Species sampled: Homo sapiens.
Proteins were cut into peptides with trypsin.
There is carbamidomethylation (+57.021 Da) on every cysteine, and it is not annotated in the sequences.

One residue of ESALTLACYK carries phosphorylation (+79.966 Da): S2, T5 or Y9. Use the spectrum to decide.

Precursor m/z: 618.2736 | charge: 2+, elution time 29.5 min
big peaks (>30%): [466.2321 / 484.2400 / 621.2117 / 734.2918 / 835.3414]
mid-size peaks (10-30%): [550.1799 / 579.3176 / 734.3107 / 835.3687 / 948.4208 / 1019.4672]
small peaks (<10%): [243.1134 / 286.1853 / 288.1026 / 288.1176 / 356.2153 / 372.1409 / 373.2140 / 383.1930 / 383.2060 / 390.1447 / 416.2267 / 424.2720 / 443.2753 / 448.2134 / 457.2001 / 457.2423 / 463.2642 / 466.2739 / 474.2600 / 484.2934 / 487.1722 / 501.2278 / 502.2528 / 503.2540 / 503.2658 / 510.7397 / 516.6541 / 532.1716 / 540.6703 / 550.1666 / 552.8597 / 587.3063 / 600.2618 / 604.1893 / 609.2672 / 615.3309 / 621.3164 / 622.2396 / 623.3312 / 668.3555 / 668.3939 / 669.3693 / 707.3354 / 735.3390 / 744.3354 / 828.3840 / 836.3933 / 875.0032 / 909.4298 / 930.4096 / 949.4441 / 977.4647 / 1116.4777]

With the modification on Y9 there is a fit to b5 at 502.2528, y4 at 621.2117 and y5 at 734.2918; with it on T5 there is not. The signal assigned to y4 at 621.2117, y5 at 734.2918 and y6 at 835.3414 is compatible with Y9 and not with S2. The site of modification is Y9; the peptide is ESALTLACY[+79.9663]K.

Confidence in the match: 99%
Fragment ions:
- 288.1176: b3
- 383.1930: b4-H2O
- 390.1447: y2
- 484.2400: b5-H2O
- 501.2278: y8-H2O^2
- 502.2528: b5
- 550.1666: y3
- 604.1893: y4-NH3
- 609.2672: prec-H2O^2
- 615.3309: b6
- 621.2117: y4
- 668.3555: b7-H2O
- 734.2918: y5
- 828.3840: b8-H2O
- 835.3414: y6
- 930.4096: y7-H2O
- 948.4208: y7
- 1019.4672: y8